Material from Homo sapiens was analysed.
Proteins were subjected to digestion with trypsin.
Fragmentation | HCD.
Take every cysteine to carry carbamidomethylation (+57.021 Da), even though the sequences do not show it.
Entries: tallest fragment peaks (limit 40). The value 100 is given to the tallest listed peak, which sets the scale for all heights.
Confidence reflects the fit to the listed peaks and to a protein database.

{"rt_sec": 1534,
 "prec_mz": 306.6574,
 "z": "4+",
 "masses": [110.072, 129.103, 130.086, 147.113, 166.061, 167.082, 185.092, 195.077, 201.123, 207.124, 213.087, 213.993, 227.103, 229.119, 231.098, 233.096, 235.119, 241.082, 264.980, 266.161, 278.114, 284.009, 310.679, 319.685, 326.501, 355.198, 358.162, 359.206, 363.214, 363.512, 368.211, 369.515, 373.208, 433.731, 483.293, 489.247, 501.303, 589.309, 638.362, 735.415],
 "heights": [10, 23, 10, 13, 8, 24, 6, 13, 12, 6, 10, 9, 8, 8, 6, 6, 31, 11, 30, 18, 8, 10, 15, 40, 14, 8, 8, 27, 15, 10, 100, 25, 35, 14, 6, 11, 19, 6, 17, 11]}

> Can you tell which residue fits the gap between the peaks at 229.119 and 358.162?
The gap is 129.043, which matches glutamate (E), residue mass 129.043.

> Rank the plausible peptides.
1) VEEMPHKPQ[Deamidated]K 99%

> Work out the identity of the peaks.
imm. H 110.072 | y1-H2O 129.103 | y1-NH3 130.086 | y1 147.113 | a2 201.123 | internal-PH-CO 207.124 | internal-PQ[Deamidated] 227.103 | b2 229.119 | internal-PH 235.119 | internal-HK 266.161 | y5++ 319.685 | y3-H2O 355.198 | b3 358.162 | internal-PHK 363.214 | y6++ 368.211 | y3 373.208 | y7++ 433.731 | y4-H2O 483.293 | y8-H2O++ 489.247 | y4 501.303 | internal-PHKPQ[Deamidated] 589.309 | y5 638.362 | y6 735.415

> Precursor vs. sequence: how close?
Taking 306.6577 as the calculated m/z, the error equals -0.9 ppm.